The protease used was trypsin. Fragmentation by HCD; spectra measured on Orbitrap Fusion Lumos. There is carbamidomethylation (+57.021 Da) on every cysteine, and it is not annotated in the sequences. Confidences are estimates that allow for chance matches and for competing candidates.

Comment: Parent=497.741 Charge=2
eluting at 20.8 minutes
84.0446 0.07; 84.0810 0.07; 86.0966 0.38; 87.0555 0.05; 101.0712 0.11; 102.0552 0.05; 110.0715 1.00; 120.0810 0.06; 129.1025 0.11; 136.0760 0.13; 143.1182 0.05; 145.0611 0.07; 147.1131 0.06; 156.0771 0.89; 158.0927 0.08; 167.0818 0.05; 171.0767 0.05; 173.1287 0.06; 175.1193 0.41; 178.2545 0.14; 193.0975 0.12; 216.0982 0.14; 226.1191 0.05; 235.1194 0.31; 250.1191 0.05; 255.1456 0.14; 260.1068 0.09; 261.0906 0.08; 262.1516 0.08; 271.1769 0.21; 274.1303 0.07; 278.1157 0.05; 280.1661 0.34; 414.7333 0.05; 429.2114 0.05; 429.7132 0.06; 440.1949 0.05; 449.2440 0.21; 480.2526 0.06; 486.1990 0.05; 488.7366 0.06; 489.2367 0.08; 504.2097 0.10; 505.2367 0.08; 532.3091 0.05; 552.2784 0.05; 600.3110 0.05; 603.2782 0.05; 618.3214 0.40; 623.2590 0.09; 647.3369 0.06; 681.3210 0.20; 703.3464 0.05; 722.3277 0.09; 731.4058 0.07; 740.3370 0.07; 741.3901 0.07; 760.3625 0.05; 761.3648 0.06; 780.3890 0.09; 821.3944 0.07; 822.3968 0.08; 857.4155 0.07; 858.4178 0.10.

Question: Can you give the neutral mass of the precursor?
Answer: The neutral mass is 993.467 Da, from (m/z − 1.00728) × 2.

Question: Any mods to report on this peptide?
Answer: No reportable modification.

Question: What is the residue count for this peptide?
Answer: Length: 9 residues.

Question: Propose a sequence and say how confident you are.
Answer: HPGSFDVVH
Match confidence: 0.98
Other possibilities: nothing close

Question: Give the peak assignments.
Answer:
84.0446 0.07 [n/a]; 84.0810 0.07 [n/a]; 86.0966 0.38 [n/a]; 87.0555 0.05 [n/a]; 101.0712 0.11 [n/a]; 102.0552 0.05 [n/a]; 110.0715 1.00 [imm H]; 120.0810 0.06 [imm F]; 129.1025 0.11 [n/a]; 136.0760 0.13 [n/a]; 143.1182 0.05 [n/a]; 145.0611 0.07 [n/a]; 147.1131 0.06 [n/a]; 156.0771 0.89 [y1]; 158.0927 0.08 [n/a]; 167.0818 0.05 [n/a]; 171.0767 0.05 [n/a]; 173.1287 0.06 [n/a]; 175.1193 0.41 [n/a]; 178.2545 0.14 [n/a]; 193.0975 0.12 [n/a]; 216.0982 0.14 [n/a]; 226.1191 0.05 [y4-H2O++]; 235.1194 0.31 [b2]; 250.1191 0.05 [n/a]; 255.1456 0.14 [y2]; 260.1068 0.09 [n/a]; 261.0906 0.08 [n/a]; 262.1516 0.08 [n/a]; 271.1769 0.21 [n/a]; 274.1303 0.07 [b3-H2O]; 278.1157 0.05 [n/a]; 280.1661 0.34 [n/a]; 414.7333 0.05 [n/a]; 429.2114 0.05 [y8++]; 429.7132 0.06 [n/a]; 440.1949 0.05 [n/a]; 449.2440 0.21 [n/a]; 480.2526 0.06 [n/a]; 486.1990 0.05 [n/a]; 488.7366 0.06 [p-H2O++]; 489.2367 0.08 [p-H2O++ isotope]; 504.2097 0.10 [int. PGSFD]; 505.2367 0.08 [n/a]; 532.3091 0.05 [n/a]; 552.2784 0.05 [n/a]; 600.3110 0.05 [n/a]; 603.2782 0.05 [int. PGSFDV]; 618.3214 0.40 [n/a]; 623.2590 0.09 [b6-H2O]; 647.3369 0.06 [n/a]; 681.3210 0.20 [n/a]; 703.3464 0.05 [y6]; 722.3277 0.09 [b7-H2O]; 731.4058 0.07 [n/a]; 740.3370 0.07 [b7]; 741.3901 0.07 [n/a]; 760.3625 0.05 [y7]; 761.3648 0.06 [n/a]; 780.3890 0.09 [n/a]; 821.3944 0.07 [b8-H2O]; 822.3968 0.08 [n/a]; 857.4155 0.07 [y8]; 858.4178 0.10 [n/a].

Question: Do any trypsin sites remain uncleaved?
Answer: No site was missed.

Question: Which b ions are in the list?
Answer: b2 and b7.